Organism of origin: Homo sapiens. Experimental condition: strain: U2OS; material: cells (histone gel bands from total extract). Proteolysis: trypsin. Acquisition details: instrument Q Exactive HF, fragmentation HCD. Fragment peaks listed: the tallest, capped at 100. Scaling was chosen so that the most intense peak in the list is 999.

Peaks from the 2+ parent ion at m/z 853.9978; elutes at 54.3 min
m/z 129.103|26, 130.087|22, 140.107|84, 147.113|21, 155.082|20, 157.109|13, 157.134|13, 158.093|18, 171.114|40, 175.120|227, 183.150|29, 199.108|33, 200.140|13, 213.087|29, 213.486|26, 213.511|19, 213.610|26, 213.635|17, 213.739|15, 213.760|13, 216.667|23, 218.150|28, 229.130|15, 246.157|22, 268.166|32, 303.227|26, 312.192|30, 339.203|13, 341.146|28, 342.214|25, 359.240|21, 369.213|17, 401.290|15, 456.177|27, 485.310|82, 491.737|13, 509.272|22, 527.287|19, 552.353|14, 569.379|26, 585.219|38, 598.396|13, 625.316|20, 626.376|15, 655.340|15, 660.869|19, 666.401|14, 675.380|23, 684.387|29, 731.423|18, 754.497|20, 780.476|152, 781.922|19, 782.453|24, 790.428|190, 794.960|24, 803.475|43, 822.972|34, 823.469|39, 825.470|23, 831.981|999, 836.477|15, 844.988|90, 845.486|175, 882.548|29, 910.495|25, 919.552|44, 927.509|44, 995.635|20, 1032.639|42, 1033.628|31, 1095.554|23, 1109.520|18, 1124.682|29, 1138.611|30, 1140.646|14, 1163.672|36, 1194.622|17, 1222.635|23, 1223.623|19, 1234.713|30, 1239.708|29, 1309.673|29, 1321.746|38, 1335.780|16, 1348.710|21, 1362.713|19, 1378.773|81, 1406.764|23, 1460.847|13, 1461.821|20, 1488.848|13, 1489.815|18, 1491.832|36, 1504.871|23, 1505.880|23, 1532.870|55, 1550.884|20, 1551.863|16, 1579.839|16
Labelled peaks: 175.120 [y1+]; 845.486 [parent-NH3++]; 780.476 [y7+]; 844.988 [parent-H2O++]; 1378.773 [y13-NH3+]; 1532.870 [b15+]; 927.509 [b9+]; 919.552 [y8-NH3+]; 803.475 [y15++]; 1032.639 [y9-NH3+]; 171.114 [a2+]; 1321.746 [y12-NH3+]; 1163.672 [y10-NH3+]; 1491.832 [y14-NH3+]; 199.108 [b2+]; 268.166 [PLG internal]; 1234.713 [y11-NH3+]; 312.192 [b3+]; 1138.611 [b11+]; 569.379 [y5+]; 342.214 [y3-NH3+]; 910.495 [b9-NH3+]; 794.960 [y15-NH3++]; 1505.880 [a15+ 13C]; 1504.871 [a15+]; 509.272 [b6-H2O+]; 246.157 [y2+]; 359.240 [y3+]; 1461.821 [b14+]; 527.287 [b6+]; 158.093 [y1-NH3+]; 731.423 [b14++]; 369.213 [b4+]; 626.376 [y11++]; 229.130 [y2-NH3+]; 552.353 [y5-NH3+]; 666.401 [y6-NH3+]; 157.109 [y1-H2O+]
ID: TPLGSAMLRPNPILAR
ID confidence: 90%
Could also be: -
Modifications: none | Theoretical neutral mass: 1705.9661 Da | Precursor error: +8.7 ppm | Matched intensity: 39% | Backbone bonds with an ion: 11 of 15 | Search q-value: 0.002 | Precursor neutral mass: 1705.981 Da | Stretches of unproven order: M7-R9, P10-N11, P12-I13